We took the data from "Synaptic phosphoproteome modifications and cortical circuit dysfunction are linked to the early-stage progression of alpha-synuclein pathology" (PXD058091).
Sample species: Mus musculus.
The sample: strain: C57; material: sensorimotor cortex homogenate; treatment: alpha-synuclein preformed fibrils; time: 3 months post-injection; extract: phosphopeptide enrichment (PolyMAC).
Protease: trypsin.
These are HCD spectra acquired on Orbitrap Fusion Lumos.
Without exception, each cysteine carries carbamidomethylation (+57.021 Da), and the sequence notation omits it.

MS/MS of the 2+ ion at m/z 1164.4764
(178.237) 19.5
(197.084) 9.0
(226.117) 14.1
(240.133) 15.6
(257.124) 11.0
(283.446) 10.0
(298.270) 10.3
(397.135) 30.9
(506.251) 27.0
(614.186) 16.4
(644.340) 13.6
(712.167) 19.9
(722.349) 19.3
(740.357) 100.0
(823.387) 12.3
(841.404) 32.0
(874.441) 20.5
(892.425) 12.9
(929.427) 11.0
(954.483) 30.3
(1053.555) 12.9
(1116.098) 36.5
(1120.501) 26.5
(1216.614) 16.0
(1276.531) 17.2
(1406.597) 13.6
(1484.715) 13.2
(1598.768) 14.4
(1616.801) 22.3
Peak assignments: y4+ (506.251) | y6+ (740.357) | y7+ (841.404) | y8+ (954.483) | y9+ (1053.555) | y10+ (1216.614) | y14+ (1616.801) | b6+ (712.167) | y6-H2O+ (722.349) | y7-H2O+ (823.387) | y14-H2O+ (1598.768) | b6-H3PO4+ (614.186)
Peptide: GCDS(+79.97)PDPDTSYVLTPHTEEK - 0.85
Theoretical neutral mass: 2326.9301 Da | Precursor error: +3.5 ppm | Explained intensity: 53% | Observed mass: 2326.938 Da | Order taken from the database: G1-D6, P7-S10, P15-H16, T17-K20